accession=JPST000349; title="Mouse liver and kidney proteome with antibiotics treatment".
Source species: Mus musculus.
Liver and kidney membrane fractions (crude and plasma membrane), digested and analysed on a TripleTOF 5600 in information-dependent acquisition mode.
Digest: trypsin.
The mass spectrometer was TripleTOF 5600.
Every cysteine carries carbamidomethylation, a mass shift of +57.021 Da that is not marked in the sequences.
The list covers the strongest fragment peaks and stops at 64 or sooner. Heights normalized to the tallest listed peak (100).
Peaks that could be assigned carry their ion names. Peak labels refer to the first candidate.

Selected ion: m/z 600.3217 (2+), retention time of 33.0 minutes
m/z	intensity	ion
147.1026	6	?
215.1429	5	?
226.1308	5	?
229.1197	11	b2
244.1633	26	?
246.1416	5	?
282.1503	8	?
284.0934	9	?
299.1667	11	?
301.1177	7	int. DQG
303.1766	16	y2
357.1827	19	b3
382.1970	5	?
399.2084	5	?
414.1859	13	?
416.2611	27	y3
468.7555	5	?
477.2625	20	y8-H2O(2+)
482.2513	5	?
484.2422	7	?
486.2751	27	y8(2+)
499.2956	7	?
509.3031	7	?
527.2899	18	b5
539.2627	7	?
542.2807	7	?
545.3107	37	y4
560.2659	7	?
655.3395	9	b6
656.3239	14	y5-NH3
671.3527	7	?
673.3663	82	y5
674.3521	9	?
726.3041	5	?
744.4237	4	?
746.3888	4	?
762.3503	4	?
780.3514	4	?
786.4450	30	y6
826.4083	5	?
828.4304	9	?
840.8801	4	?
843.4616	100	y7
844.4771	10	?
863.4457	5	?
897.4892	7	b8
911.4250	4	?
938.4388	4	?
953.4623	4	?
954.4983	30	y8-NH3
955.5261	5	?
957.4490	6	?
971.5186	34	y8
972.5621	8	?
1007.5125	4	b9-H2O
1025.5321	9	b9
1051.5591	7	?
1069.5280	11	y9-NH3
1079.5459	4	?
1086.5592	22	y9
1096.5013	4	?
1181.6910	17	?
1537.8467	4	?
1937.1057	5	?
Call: LDQGLQELQR
Confidence: secure
Formula: C50H86N16O18; Error: -1.5 ppm; Intensity explained: 65%; Cleavages seen: 9 of 9; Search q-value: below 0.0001; Source protein: Solute carrier family 22 member 12 (Slc22a12, Q8CFZ5); Order not fixed by the main ion series: none